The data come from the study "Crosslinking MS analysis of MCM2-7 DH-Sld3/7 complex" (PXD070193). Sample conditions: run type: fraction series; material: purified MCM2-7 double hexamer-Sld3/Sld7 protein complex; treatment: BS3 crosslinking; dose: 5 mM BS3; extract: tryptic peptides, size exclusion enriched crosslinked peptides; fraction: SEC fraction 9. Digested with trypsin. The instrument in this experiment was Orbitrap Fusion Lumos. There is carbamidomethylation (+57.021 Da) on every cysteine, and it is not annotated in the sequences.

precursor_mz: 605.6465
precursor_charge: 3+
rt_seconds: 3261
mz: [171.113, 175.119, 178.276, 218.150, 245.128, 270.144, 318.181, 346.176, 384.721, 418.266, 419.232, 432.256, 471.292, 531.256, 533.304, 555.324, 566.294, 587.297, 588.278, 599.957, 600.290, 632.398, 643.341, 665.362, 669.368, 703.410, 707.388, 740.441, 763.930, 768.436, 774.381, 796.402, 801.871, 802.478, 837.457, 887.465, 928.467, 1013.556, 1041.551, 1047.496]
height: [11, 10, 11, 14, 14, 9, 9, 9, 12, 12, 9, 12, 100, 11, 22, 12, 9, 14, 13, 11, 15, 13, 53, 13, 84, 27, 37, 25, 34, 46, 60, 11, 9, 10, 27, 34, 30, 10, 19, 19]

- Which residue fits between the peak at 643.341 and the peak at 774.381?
  They sit 131.040 apart, and that matches methionine (M) (residue mass 131.040).

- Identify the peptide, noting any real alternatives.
  * IRGDINVCLMGDPGVAK (confidence 0.99)

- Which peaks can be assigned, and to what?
  471.292 → y5
669.368 → b6
774.381 → y8
643.341 → y7
768.436 → b7
887.465 → y9
928.467 → b8
740.441 → a7
1041.551 → b9
1047.496 → y10
218.150 → y2
384.721 → b7^2
555.324 → b5
171.113 → internal VA
1013.556 → a9

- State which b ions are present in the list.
  b5, b6, b7, b8 and b9.